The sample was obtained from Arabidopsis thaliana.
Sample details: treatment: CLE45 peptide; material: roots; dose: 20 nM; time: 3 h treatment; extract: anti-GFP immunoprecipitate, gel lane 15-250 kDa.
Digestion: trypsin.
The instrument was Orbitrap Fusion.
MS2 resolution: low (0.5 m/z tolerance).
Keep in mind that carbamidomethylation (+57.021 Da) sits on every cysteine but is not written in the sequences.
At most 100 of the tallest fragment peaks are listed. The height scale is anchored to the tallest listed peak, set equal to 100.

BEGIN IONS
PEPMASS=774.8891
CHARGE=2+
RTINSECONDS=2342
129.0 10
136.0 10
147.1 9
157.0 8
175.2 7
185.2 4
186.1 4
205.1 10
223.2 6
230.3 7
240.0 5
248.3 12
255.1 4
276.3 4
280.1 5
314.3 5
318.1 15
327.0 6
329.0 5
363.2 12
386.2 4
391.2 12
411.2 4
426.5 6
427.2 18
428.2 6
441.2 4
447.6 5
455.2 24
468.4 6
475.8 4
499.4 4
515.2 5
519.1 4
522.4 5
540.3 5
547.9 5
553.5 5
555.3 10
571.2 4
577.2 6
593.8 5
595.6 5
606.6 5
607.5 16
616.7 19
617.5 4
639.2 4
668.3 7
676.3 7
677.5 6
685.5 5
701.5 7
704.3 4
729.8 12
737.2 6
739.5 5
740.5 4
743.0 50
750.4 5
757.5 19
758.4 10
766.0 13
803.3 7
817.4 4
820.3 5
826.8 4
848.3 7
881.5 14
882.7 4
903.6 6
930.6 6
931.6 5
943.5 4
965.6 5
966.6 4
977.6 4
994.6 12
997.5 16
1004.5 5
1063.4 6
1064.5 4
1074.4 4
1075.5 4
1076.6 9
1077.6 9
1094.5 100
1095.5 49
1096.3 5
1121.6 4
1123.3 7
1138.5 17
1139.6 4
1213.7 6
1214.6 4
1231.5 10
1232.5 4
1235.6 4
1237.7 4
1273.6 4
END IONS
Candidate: M[+15.9949]GLHPSEIISGYTK [99%]
Elemental formula: C68H109N17O22S
Precursor mass error: -1.1 ppm
Cleavages seen: 12 of 13
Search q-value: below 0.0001
Source protein: T-complex protein 1 subunit theta (CCT8, Q94K05)
Species: Arabidopsis thaliana
Neutral mass: 1547.764 Da
Residues the ladder does not order: M1-G2
Interpreted peaks: y1-H2O = 129.0, imm. Y = 136.0, y1 = 147.1, b2 = 205.1, y2 = 248.3, b3 = 318.1, y7^2+ = 391.2, y3 = 411.2, a4 = 427.2, b4 = 455.2, y4 = 468.4, y5 = 555.3, y11-H2O^2+ = 607.5, y11^2+ = 616.7, b6 = 639.2, y6 = 668.3, b7-H2O = 750.4, prec-H2O^2+ = 766.0, b8 = 881.5, b9 = 994.6, y9 = 997.5, y10-H2O = 1076.6, y10 = 1094.5, y10 iso1 = 1095.5, b11 = 1138.5, b11 iso1 = 1139.6, y11-H2O = 1213.7, y11 = 1231.5, y11 iso1 = 1232.5